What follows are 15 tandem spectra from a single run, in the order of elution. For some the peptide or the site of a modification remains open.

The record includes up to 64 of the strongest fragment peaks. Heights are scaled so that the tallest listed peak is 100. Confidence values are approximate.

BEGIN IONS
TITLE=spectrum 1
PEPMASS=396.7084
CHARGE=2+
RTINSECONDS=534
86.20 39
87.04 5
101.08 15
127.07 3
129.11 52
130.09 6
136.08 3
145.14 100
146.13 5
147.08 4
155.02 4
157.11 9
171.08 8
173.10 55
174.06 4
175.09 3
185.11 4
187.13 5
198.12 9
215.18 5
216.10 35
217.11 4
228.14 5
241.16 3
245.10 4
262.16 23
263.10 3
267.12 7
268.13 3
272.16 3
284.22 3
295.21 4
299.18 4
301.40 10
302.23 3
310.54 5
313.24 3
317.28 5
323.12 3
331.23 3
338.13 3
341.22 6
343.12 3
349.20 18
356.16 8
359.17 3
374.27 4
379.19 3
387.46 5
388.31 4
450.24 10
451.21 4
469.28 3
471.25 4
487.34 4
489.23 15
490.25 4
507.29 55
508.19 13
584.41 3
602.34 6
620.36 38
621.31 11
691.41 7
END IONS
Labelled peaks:
ion	m/z
y2 +KD	262.16
y3 +S	349.20
y4 +T	450.24
y5 +G	507.29
y6 +I	620.36
y7 +A	691.41
b2 +TA	173.10
y3-18	331.23
y5-18	489.23
y6-18	602.34
b2-18	155.02
a2	145.14
imm L/I	86.20
y4 13C	451.21
y5 13C	508.19
y6 13C	621.31
First choice: TAIGTSKD (confidence 99%)
Molecular formula: C32H57N9O14 | Calculated monoisotopic mass: 791.4025 Da | Mass error: -0.3 ppm | Explained intensity: 56% | Organism: Ruminiclostridium cellulolyticum

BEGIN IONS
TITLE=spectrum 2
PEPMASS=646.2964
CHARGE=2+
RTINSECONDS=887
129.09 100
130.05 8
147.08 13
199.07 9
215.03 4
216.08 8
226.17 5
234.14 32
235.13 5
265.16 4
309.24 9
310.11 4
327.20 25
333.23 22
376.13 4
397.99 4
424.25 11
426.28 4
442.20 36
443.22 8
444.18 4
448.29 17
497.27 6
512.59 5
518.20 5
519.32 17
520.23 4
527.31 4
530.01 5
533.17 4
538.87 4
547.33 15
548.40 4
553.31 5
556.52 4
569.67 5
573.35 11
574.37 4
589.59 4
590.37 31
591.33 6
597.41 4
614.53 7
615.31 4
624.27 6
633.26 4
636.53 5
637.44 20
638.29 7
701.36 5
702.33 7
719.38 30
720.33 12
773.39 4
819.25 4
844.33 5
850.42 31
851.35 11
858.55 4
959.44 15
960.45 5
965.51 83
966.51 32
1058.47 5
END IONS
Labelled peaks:
ion	m/z
y1 +K	147.08
y2 +S	234.14
y3 +V	333.23
y4 +D	448.29
y5 +A	519.32
y6 +A	590.37
y7 +E	719.38
y8 +M	850.42
y9 +D	965.51
y10(2+) +K	547.33
b2 +TD[-18.0106]	199.07
b3 +K	327.20
b4 +D	442.20
b7 +MEA	773.39
b8 +A	844.33
b9 +D	959.44
b10 +V	1058.47
y1-18	129.09
y2-18	216.08
y7-18	701.36
b3-18	309.24
b4-18	424.25
b5 or y6-17	573.35
precursor-18(2+)	637.44
b4 13C	443.22
y5 13C	520.23
y6 13C	591.33
y7 13C	720.33
y8 13C	851.35
b9 13C	960.45
y9 13C	966.51
First choice: TD[-18.0106]KDMEAADVSK (confidence 65%); alternatively T[-18.0106]DKDMEAADVSK (confidence 25%)
The doubt is over which residue is modified.
Organism: Ruminiclostridium cellulolyticum

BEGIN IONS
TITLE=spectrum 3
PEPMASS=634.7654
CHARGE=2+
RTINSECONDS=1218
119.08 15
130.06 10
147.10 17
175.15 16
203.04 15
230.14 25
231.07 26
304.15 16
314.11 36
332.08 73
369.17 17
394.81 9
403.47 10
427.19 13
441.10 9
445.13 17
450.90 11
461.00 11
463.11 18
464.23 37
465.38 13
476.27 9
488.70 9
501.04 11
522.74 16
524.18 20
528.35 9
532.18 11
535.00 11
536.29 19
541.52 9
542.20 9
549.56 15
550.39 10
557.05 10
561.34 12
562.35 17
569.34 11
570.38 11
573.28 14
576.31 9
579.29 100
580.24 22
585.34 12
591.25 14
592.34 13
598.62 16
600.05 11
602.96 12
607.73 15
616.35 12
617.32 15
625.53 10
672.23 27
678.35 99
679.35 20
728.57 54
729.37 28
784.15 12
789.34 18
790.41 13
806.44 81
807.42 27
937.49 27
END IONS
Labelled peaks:
ion	m/z
y1 +R	175.15
y4 +GTM	464.23
y5 +N[+0.9840]	579.29
y6 +V	678.35
y7 +Q	806.44
y8 +M	937.49
b2 +DD	231.07
b3 +T	332.08
b4 +M	463.11
b5 +Q	591.25
y7-17	789.34
b3-18	314.11
b4-18	445.13
b5-18	573.28
b6-18	672.23
a2	203.04
a3	304.15
y4 13C	465.38
y5 13C	580.24
y6 13C	679.35
y7 13C	807.42
First choice: DDTMQVN[+0.9840]GTMR (confidence 95%)
Molecular formula: C48H81N15O21S2 | Calculated monoisotopic mass: 1267.5173 Da | Mass error: -0.8 ppm | Explained intensity: 54% | Organism: Ruminiclostridium cellulolyticum

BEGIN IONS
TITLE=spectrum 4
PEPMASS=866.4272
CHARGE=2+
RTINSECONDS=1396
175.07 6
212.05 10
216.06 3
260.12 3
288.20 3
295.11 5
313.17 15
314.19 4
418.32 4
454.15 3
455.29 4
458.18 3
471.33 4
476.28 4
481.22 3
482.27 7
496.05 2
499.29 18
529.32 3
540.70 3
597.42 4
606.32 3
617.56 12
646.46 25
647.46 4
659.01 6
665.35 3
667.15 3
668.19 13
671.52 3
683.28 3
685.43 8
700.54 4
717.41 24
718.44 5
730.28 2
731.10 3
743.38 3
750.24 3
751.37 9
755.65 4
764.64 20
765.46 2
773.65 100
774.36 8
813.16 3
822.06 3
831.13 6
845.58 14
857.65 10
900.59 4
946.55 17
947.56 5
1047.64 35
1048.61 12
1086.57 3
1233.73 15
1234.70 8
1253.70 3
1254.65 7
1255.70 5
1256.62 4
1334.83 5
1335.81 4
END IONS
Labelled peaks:
ion	m/z
y1 +R	175.07
y4 +ATA	418.32
y6 +PM	646.46
y7 +A	717.41
y8 +K	845.58
y9 +T	946.55
y10 +T	1047.64
y11 +W	1233.73
y11(2+)	617.56
y12 +T	1334.83
y12(2+)	668.19
y14(2+) +PN	773.65
y15(2+) +D	831.13
b5	499.29
b6 +W	685.43
b10	1086.57
y14-18(2+)	764.64
b5-18	481.22
b5-17	482.27
a5	471.33
precursor-18(2+)	857.65
y6 13C	647.46
y7 13C	718.44
y9 13C	947.56
y10 13C	1048.61
y11 13C	1234.70
y12 13C	1335.81
First choice: ADPNTWTTKAPMATAR (confidence 99%)
Molecular formula: C74H118N22O24S | Calculated monoisotopic mass: 1730.8410 Da | Mass error: -0.7 ppm | Explained intensity: 72% | Organism: Ruminiclostridium cellulolyticum

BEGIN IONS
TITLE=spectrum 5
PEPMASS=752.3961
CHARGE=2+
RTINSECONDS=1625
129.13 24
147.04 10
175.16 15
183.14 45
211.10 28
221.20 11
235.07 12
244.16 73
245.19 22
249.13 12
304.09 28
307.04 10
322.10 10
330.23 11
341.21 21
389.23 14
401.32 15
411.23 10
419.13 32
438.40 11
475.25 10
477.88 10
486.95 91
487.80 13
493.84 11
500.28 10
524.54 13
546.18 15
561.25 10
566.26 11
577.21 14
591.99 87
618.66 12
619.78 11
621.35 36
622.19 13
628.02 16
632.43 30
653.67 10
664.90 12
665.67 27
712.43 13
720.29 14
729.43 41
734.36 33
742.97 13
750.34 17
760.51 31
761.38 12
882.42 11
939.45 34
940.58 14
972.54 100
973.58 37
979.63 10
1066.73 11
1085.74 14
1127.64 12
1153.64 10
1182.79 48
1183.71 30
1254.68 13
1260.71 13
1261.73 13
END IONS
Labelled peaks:
ion	m/z
y2 +PK	244.16
y5 +PYQ	632.43
y6 +K	760.51
y7(2+) +D	438.40
y8 +P	972.54
y8(2+)	486.95
y9 +L	1085.74
y10 +P	1182.79
y10(2+)	591.99
y11(2+) +F	665.67
b2 +SS	175.16
b3 +F	322.10
b4 +P	419.13
b11	1260.71
y1-18	129.13
b3-18	304.09
b4-18	401.32
a2 or y1	147.04
y6 13C	761.38
y8 13C	973.58
y10 13C	1183.71
b11 13C	1261.73
First choice: SSFPLPDKPYQPK (confidence 99%)
Molecular formula: C71H106N16O20 | Calculated monoisotopic mass: 1502.7769 Da | Mass error: +0.5 ppm | Explained intensity: 53% | Organism: Ruminiclostridium cellulolyticum

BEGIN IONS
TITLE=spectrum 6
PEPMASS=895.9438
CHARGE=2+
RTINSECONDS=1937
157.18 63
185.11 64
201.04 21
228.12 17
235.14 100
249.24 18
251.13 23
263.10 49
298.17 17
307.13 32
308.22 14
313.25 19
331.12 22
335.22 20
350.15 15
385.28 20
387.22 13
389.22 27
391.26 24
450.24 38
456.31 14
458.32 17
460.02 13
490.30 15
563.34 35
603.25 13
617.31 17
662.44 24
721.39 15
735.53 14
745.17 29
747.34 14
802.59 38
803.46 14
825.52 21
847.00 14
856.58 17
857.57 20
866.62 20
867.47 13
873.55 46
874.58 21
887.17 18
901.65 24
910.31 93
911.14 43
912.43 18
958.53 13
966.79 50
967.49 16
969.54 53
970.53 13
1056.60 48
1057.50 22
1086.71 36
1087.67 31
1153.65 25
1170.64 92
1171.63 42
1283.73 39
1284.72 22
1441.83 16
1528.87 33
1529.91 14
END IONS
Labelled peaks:
ion	m/z
y3 +STK	335.22
y4 +N[+0.9840]	450.24
y5 +L	563.34
y6 +V	662.44
y7 +Y	825.52
y8 +S	912.43
y9 +G	969.54
y10 +S	1056.60
y11 +N	1170.64
y12 +L	1283.73
y14 +GT	1441.83
y14(2+)	721.39
y15 +S	1528.87
b2 +VY	263.10
b3 +S	350.15
b7	735.53
y11-17	1153.65
b4-18	389.22
b5-18	490.30
a2	235.14
precursor-18(2+)	887.17
y9 13C	970.53
y10 13C	1057.50
y11 13C	1171.63
y12 13C	1284.72
y15 13C	1529.91
First choice: VYSGTLNSGSYVLN[+0.9840]STK (confidence 98%)
Molecular formula: C78H123N19O29 | Calculated monoisotopic mass: 1789.8734 Da | Mass error: -0.2 ppm | Explained intensity: 45% | Organism: Ruminiclostridium cellulolyticum

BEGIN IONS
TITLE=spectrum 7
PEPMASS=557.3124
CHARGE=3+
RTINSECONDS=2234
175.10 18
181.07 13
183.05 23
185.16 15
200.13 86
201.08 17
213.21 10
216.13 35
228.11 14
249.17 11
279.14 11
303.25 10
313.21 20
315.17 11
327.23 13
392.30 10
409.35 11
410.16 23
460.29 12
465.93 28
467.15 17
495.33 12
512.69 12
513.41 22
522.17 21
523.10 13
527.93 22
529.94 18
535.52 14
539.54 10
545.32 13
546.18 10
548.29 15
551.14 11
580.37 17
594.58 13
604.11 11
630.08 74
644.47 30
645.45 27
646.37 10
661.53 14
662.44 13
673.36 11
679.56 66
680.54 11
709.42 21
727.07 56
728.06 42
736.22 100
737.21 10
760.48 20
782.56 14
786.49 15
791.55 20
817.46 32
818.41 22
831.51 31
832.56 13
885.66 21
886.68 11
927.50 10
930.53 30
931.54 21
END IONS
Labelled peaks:
ion	m/z
y1 +R	175.10
y2 +K	303.25
y4 +LE	545.32
y5 +Q	673.36
y6 +S	760.48
y7 +A	831.51
y9(2+) +NI	529.94
y10(2+) +E	594.58
y11(2+) +A	630.08
y12(2+) +V	679.56
y13(2+) +L	736.22
b2 +AQ	200.13
b3 +L	313.21
y7 13C	832.56
First choice: AQLVAENIASQLEKR (confidence 99%)
Molecular formula: C71H124N22O24 | Calculated monoisotopic mass: 1668.9159 Da | Mass error: -0.3 ppm | Explained intensity: 36% | Organism: Ruminiclostridium cellulolyticum

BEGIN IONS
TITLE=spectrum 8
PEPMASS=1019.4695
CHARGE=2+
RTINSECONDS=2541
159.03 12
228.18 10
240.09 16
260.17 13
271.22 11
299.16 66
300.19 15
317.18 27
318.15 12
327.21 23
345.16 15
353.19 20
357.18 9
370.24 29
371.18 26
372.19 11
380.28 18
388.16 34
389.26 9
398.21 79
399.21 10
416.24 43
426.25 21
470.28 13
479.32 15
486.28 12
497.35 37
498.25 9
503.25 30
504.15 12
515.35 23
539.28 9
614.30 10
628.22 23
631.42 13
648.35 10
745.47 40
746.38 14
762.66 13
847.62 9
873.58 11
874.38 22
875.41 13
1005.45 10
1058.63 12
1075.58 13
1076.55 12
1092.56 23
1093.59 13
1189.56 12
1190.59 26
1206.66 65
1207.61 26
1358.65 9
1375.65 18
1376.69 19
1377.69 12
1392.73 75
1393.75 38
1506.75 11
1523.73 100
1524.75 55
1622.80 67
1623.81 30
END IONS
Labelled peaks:
ion	m/z
y2 +LK	260.17
y3 +Q	388.16
y4 +D	503.25
y5 +Q	631.42
y6 +N	745.47
y7 +E	874.38
y8 +W[+31.9898]	1092.56
y9 +N	1206.66
y10 +W	1392.73
y11 +M	1523.73
y11(2+)	762.66
y12 +V	1622.80
b4	317.18
b5 +V	416.24
b6 +V	515.35
y3-18	370.24
y4-17	486.28
y5-17	614.30
y8-17	1075.58
y9-17	1189.56
y10-17	1375.65
y11-17	1506.75
b4-18	299.16
b5-18	398.21
b6-18	497.35
y3 13C	389.26
b5-18 13C	399.21
b6-18 13C	498.25
y4 13C	504.15
y6 13C	746.38
y7 13C	875.41
y8 13C	1093.59
y9 13C	1207.61
y10-17 13C	1376.69
y10 13C	1393.75
y11 13C	1524.75
y12 13C	1623.81
First choice: ASGTVVMWNW[+31.9898]ENQDQLK (confidence 90%)
Molecular formula: C88H132N24O30S | Calculated monoisotopic mass: 2036.9262 Da | Mass error: -0.9 ppm | Explained intensity: 74% | Organism: Ruminiclostridium cellulolyticum

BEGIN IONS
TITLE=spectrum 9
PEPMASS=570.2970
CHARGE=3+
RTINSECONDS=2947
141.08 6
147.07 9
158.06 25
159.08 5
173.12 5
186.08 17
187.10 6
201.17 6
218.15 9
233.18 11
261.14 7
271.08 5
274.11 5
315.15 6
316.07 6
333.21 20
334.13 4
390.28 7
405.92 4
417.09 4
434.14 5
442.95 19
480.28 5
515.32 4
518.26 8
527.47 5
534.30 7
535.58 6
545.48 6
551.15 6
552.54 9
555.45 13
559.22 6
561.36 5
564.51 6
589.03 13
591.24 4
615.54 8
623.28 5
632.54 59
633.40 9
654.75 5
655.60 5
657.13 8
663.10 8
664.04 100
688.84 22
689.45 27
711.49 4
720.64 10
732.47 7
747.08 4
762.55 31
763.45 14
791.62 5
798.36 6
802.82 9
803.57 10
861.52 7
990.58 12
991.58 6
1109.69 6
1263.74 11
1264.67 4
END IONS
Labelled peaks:
ion	m/z
y1 +K	147.07
y4 +AGD	390.28
y5 +K	518.26
y7 +TL	732.47
y8 +E	861.52
y9 +E	990.58
y10(2+) +V	545.48
y11(2+) +S	589.03
y12 +S	1263.74
y12(2+)	632.54
y13(2+) +I	688.84
y14(2+) +F	762.55
b2 +NA	186.08
b3 +F	333.21
b3-18	315.15
b5-18	515.32
b9-18(2+)	480.28
a2	158.06
precursor-18(3+)	564.51
y9 13C	991.58
y12 13C	1264.67
First choice: NAFISSVEETLKAGDK (confidence 99%)
Molecular formula: C74H121N19O27 | Calculated monoisotopic mass: 1707.8679 Da | Mass error: +0.7 ppm | Explained intensity: 41% | Organism: Ruminiclostridium cellulolyticum

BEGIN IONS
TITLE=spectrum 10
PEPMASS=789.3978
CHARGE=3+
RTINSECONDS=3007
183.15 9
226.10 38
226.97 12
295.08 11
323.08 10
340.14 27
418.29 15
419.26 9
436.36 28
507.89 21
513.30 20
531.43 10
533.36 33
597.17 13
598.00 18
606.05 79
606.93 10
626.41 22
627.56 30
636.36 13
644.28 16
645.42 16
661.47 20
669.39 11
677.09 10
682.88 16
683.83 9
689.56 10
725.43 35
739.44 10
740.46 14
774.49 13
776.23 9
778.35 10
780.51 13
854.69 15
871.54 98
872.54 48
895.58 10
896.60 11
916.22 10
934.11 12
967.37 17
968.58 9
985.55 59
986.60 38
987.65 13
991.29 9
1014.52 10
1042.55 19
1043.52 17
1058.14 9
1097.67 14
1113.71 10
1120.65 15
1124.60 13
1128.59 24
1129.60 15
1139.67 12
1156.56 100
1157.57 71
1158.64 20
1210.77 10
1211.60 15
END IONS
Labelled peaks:
ion	m/z
y4	418.29
y5 +D	533.36
y6 +Q	661.47
y7 +I	774.49
y8 +P	871.54
y8(2+)	436.36
y9 +N	985.55
y10 +Q	1113.71
y11 +P	1210.77
y11(2+)	606.05
b4	513.30
b5 +I	626.41
b6 +V	725.43
b9 +D[-18.0106]GY	1042.55
b10 +N	1156.56
b11(2+) +P	627.56
b13-18(2+)	739.44
a9	1014.52
y8 13C	872.54
y9 13C	986.60
b10 13C	1157.57
First choice: DIFHIVD[-18.0106]GYNPQNPIQDGTIK (confidence 85%)
Molecular formula: C107H160N28O33 | Calculated monoisotopic mass: 2365.1703 Da | Mass error: +0.6 ppm | Explained intensity: 56% | Organism: Ruminiclostridium cellulolyticum

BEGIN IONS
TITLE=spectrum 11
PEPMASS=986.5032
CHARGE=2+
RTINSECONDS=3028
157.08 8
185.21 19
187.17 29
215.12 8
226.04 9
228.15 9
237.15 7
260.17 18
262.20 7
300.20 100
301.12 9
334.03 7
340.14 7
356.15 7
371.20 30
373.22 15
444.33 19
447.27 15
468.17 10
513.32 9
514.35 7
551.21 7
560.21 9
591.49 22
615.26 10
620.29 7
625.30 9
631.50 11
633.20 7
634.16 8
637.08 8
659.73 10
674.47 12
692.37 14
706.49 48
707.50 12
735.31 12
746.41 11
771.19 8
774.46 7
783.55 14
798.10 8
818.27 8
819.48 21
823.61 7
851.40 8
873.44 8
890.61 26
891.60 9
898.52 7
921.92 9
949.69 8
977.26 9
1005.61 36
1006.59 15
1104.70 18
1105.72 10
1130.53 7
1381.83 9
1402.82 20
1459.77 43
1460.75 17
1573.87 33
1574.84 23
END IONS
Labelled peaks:
ion	m/z
y2 +IK	260.17
y3 +L	373.22
y4 +A	444.33
y5 +F	591.49
y6 +D	706.49
y7 +I	819.48
y8 +A	890.61
y9 +D	1005.61
y10 +V	1104.70
y13 +D[-18.0106]NS	1402.82
y14 +G	1459.77
y15 +N	1573.87
b2 +LA	185.21
b3 +D	300.20
b5 +VN	513.32
b14	1381.83
b9-17	851.40
b10-18	949.69
a2	157.08
a4	371.20
y6 13C	707.50
y8 13C	891.60
y9 13C	1006.59
y10 13C	1105.72
y14 13C	1460.75
y15 13C	1574.84
First choice: LADVNGD[-18.0106]NSVDAIDFALIK (confidence 65%); alternatively LADVNGDNS[-18.0106]VDAIDFALIK (confidence 25%)
The doubt is over which residue is modified.
Organism: Ruminiclostridium cellulolyticum

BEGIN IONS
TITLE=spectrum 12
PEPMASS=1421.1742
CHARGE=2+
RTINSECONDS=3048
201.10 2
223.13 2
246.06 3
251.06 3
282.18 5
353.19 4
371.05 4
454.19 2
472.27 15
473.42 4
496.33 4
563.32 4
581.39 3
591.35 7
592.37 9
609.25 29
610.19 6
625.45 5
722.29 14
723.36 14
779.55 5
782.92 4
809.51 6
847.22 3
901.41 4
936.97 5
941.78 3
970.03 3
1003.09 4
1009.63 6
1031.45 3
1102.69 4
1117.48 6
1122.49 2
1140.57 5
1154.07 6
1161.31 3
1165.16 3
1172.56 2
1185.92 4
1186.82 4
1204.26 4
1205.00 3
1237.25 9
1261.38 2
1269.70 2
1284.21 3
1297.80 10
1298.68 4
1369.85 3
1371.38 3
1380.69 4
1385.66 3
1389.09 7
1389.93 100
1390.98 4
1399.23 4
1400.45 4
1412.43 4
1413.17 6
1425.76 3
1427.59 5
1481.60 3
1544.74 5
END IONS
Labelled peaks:
ion	m/z
y2 +AR	246.06
y4 +SY	496.33
y5 +E	625.45
y7 +AI	809.51
y11	1297.80
y12 +Q	1425.76
b4	371.05
b5 +T	472.27
b6 +H	609.25
b7 +I	722.29
b8 +G	779.55
b12	1269.70
b14 +M[+15.9949]Q	1544.74
b3-18	282.18
b4-18	353.19
b5-18	454.19
b6-18	591.35
b6-17	592.37
a6	581.39
a11	1140.57
b5 13C	473.42
b6 13C	610.19
y11 13C	1298.68
First choice: [+27.9949]-AISATHIGPYETM[+15.9949]QPVYEAIESYAR (confidence 85%)
Molecular formula: C126H189N31O42S | Calculated monoisotopic mass: 2840.3327 Da | Mass error: +0.4 ppm | Explained intensity: 37% | Organism: Ruminiclostridium cellulolyticum

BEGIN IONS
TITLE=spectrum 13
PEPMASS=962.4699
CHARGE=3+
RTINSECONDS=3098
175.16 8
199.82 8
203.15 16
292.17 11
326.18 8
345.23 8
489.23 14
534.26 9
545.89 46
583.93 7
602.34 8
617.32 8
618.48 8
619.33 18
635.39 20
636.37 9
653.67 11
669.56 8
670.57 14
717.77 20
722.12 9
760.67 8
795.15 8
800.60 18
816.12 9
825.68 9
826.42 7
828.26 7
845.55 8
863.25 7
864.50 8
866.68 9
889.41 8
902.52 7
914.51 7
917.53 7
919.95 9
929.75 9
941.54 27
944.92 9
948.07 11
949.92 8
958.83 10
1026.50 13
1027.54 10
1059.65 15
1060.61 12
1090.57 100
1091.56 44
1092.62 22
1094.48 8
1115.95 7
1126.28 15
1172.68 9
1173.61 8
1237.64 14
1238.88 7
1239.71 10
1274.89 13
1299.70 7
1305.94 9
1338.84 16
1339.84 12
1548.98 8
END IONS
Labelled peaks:
ion	m/z
y1 +R	175.16
y3 +AV	345.23
y6 +GVT	602.34
y8 +M[+15.9949]D	864.50
y10 +PE	1090.57
y10(2+)	545.89
y20(2+)	1126.28
b2 +YK	292.17
b4 +EL	534.26
b5 +T	635.39
b9	1059.65
b10 +I	1172.68
b5-18	617.32
b15-18(2+)	889.41
b5 13C	636.37
b9 13C	1060.61
y10 13C	1091.56
b10 13C	1173.61
First choice: YKELTPDLVIMDITM[+31.9898]PEM[+15.9949]DGVTAVR (confidence 90%)
Molecular formula: C124H205N29O43S3 | Calculated monoisotopic mass: 2884.3908 Da | Mass error: -1.0 ppm | Explained intensity: 42% | Organism: Ruminiclostridium cellulolyticum

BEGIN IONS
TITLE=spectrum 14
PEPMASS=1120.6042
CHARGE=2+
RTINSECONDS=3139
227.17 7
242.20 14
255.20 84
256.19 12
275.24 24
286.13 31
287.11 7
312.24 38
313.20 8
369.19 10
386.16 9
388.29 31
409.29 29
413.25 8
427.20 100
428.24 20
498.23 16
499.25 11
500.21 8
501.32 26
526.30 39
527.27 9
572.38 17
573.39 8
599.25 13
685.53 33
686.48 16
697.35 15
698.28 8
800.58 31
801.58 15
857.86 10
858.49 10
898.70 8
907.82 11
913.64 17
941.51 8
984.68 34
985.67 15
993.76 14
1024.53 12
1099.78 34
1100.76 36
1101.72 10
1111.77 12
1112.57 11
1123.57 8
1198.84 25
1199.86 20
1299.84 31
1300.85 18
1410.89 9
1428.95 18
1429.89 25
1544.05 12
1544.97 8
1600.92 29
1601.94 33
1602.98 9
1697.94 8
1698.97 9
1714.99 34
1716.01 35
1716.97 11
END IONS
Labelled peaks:
ion	m/z
y2 +KK	275.24
y3 +L	388.29
y4 +I	501.32
y5 +A	572.38
y6 +L	685.53
y7 +D	800.58
y8 +I	913.64
y9 +A	984.68
y10 +D	1099.78
y11 +V	1198.84
y12 +T	1299.84
y13 +E	1428.95
y14 +D	1544.05
y15 +G	1600.92
y16 +N	1714.99
y17(2+) +V	907.82
y19(2+) +GD	993.76
b2 +[+27.9949]-LL	255.20
b3 +G	312.24
b4 +D	427.20
b5 +V	526.30
b7 +NG	697.35
b9 +DE	941.51
y13-18	1410.89
y16-17	1697.94
y17-18(2+)	898.70
b4-18	409.29
b10-18	1024.53
b11-18	1123.57
a2	227.17
a5	498.23
precursor-18(2+)	1111.77
b4 13C	428.24
b5 13C	527.27
y5 13C	573.39
y6 13C	686.48
b7 13C	698.28
y7 13C	801.58
y9 13C	985.67
y11 13C	1199.86
y12 13C	1300.85
y14 13C	1544.97
y15 13C	1601.94
y16-17 13C	1698.97
y16 13C	1716.01
First choice: [+27.9949]-LLGDVNGDETVDAIDLAILKK (confidence 90%)
Molecular formula: C98H166N24O35 | Calculated monoisotopic mass: 2239.1947 Da | Mass error: -0.4 ppm | Explained intensity: 80% | Organism: Ruminiclostridium cellulolyticum

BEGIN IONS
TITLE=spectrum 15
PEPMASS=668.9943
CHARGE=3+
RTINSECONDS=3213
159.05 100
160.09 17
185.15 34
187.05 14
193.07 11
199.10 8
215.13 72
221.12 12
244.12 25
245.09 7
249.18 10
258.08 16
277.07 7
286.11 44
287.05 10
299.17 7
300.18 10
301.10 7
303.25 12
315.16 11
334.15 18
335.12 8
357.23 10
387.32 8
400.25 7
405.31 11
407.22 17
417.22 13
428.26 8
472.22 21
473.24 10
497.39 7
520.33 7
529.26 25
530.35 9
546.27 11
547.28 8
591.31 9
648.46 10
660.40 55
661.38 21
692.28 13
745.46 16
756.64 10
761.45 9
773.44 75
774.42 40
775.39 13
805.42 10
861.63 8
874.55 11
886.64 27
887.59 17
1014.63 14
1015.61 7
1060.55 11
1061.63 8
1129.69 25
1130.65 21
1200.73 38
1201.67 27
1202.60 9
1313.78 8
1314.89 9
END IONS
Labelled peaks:
ion	m/z
y3 +GVK	303.25
y4 +N	417.22
y5 +E	546.27
y6 +N	660.40
y7 +L	773.44
y7(2+)	387.32
y8 +I	886.64
y9 +Q	1014.63
y10 +D	1129.69
y11 +A	1200.73
y12 +I	1313.78
b2 +[+27.9949]-DA	215.13
b3 +A	286.11
b4 +W	472.22
b5 +G	529.26
b6 +Y	692.28
b7 +I	805.42
y4-17	400.25
y12-18(2+)	648.46
a2	187.05
a3	258.08
imm W	159.05
b5 13C	530.35
y6 13C	661.38
y7 13C	774.42
y8 13C	887.59
y9 13C	1015.61
y10 13C	1130.65
y11 13C	1201.67
First choice: [+27.9949]-DAAWGYIADQILNENGVK (confidence 85%)
Molecular formula: C89H133N23O30 | Calculated monoisotopic mass: 2003.9589 Da | Mass error: +1.1 ppm | Explained intensity: 66% | Organism: Ruminiclostridium cellulolyticum

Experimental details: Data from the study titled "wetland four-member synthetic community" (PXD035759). A four-species synthetic wetland community (cellulolytic fermenter, sulfate reducer, hydrogenotrophic and acetoclastic methanogens) was grown on cellulose for 7 days, with or without daily sulfate addition, to study cross-feeding and the response to sulfate intrusion. Peptides were produced with trypsin as the protease. Instrument and fragmentation method: LTQ Orbitrap Elite, HCD. Fragment masses are of low resolution, good to about 0.5 m/z.